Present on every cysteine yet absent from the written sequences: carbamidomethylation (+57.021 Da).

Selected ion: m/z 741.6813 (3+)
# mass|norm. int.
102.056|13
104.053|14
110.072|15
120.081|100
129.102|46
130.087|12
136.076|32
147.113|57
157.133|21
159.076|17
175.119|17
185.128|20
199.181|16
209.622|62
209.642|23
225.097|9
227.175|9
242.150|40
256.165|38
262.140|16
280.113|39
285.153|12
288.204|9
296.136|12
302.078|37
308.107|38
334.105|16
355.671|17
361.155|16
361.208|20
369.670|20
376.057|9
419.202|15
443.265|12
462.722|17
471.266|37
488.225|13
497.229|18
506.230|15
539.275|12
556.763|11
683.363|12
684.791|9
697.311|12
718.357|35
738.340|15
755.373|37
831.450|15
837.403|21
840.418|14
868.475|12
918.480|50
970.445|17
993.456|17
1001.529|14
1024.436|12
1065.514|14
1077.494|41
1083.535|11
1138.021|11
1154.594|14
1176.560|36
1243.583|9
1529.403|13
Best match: GTHSHAFVSSFM[+15.9949]SLDEIVDK
Confidence: 0.99
Runners-up: none
Mods: oxidation on M12 | Precursor mass error: -4.2 ppm | Share of listed intensity explained: 41% | Backbone bonds with an ion: 13 of 19 | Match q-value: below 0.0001 | Neutral mass: 2222.022 Da | Residues the ladder does not order: G1-T2, S4-F7, D15-I17
Interpreted peaks: y1+ 147.113; y2+ 262.140; y3+ 361.208; y6+ 718.357; y7+ 831.450; y8+ 918.480; y9+ 1065.514; b2+ 159.076; b3+ 296.136; b7+ 738.340; b7++ 369.670; b8+ 837.403; b8++ 419.202; b9++ 462.722; b10++ 506.230; y1-H2O+ 129.102; y1-NH3+ 130.087; b10-H2O+ 993.456; b10-H2O++ 497.229; immonium E 102.056; immonium M 104.053; immonium H 110.072; immonium F 120.081

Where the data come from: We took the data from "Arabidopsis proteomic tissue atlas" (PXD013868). Taxonomy: Arabidopsis thaliana. Conditions of this sample: strain: Columbia-0; genotype: wild type. Digest: trypsin. Spectra from Q Exactive HF, fragmentation method HCD.